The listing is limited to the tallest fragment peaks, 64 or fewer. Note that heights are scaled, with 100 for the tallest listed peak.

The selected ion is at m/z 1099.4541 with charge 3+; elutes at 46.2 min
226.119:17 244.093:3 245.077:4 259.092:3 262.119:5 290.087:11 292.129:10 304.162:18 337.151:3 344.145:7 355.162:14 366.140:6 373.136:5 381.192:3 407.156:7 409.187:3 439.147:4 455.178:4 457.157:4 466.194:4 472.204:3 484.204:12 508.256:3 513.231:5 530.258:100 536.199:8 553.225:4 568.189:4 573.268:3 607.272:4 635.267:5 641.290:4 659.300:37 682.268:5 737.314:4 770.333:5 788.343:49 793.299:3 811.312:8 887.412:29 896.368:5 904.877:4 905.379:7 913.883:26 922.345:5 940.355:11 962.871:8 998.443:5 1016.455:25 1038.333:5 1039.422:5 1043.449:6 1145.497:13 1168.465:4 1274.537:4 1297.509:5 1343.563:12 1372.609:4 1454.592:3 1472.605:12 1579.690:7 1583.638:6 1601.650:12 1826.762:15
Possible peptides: {"YQDEVFGGFVTEPQEES(+79.97)EEEVEEPEER": "confident"}
Mods: phosphorylation on S17 | Chemical formula: C138H199N32O60P | Monoisotopic mass: 3295.3242 Da | Mass error: +4.9 ppm | Bond coverage: 14 of 26 | Protein: Ras GTPase-activating protein-binding protein 1 (G3BP1, Q13283) | Position in protein: 133-159 | Protein's organism: Homo sapiens | Precursor neutral mass: 3295.340 Da
Peak labels: PQ internal at 226.119; QD internal at 244.093; DE internal at 245.077; EE internal at 259.092; FGG internal at 262.119; b2 at 292.129; y2 at 304.162; EPQ-H2O internal at 337.151; DEV internal at 344.145; EPQ internal at 355.162; QDE internal at 373.136; b3 at 407.156; FGGF internal at 409.187; QDEV internal at 472.204; EPQE internal at 484.204; y4-NH3 at 513.231; y4 at 530.258; b4 at 536.199; a5 at 607.272; b5 at 635.267; y5-H2O at 641.290; y5 at 659.300; y6-H2O at 770.333; y6 at 788.343; y7 at 887.412; y15-H3PO4 2+ at 913.883; y15 2+ at 962.871; y8-H2O at 998.443; y8 at 1016.455; b9 at 1043.449; y9 at 1145.497; y10 at 1274.537; y11-H3PO4 at 1343.563; b12 at 1372.609; y12-H3PO4 at 1472.605; y13-H3PO4 at 1601.650; y15-H3PO4 at 1826.762

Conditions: Taxonomy: Homo sapiens. The study examines how the DNA double strand break inducer etoposide changes phosphorylation of the NF-kB subunit RelA and its binding partners over time in U2OS cells. HA-RelA was immunoprecipitated from cells treated with etoposide for 30, 60 or 120 min or with DMSO vehicle, with three biological replicates each. Phosphopeptides were then quantified label-free. HA-RelA U2OS lysates; anti-HA magnetic bead IP, RapiGest elution, trypsin digestion, TiO2 phosphopeptide enrichment; nanoLC C18 80 min gradient on Q Exactive HF, DDA top 10. The sample: strain: U2OS; material: cells; genotype: stable HA-RelA expression; treatment: etoposide; dose: 50 µM; time: 30 min; medium: DMEM with 10% FBS; extract: anti-HA RelA immunoprecipitation, TiO2 phosphopeptide enrichment. The proteins were cleaved with trypsin. Fragmentation: HCD; instrument: Q Exactive HF.